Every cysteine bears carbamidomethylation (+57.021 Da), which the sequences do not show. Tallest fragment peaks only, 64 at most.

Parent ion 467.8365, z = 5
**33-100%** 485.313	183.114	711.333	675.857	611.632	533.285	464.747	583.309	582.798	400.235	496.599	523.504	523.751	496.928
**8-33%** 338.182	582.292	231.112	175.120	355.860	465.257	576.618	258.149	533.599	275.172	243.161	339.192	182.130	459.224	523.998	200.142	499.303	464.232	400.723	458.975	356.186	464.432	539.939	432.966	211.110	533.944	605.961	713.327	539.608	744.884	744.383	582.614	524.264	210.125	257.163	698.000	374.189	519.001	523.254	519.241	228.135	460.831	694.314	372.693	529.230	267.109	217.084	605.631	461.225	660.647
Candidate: QVQFSEEHWVHESGRPVQR (prob. 99%)
Modifications: none; Calculated mass: 2334.1254 Da; Cleavages seen: 12 of 18; Protein match: Basement membrane-specific heparan sulfate proteoglycan core protein (HSPG2, P98160); Residues: 661-679; Observed mass: 2334.146 Da
Matched peaks:
y1: 175.120
a2: 200.142
b2-H2O: 210.125
b2-NH3: 211.110
b2: 228.135
b3-H2O: 338.182
y9 3+: 355.860
b3: 356.186
y7 2+: 400.235
parent-H2O 5+: 464.232
parent-NH3 5+: 464.432
y8 2+: 464.747
y12 3+: 496.599
y4: 499.303
y9 2+: 533.285
y13 3+: 539.608
y13 3+ isotope: 539.939
y14 3+: 582.614
y15 3+: 611.632
y16 3+: 660.647
y11 2+: 675.857
y12 2+: 744.383
y12 2+ isotope: 744.884

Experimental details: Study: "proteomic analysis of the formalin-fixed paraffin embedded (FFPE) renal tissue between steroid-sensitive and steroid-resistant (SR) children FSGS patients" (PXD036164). Sample: Homo sapiens. Sample conditions: material: kidney biopsy, formalin-fixed paraffin-embedded; clinical group: focal segmental glomerulosclerosis (children). Protein cleavage by trypsin. Fragment spectra were generated by HCD and measured on Q Exactive HF.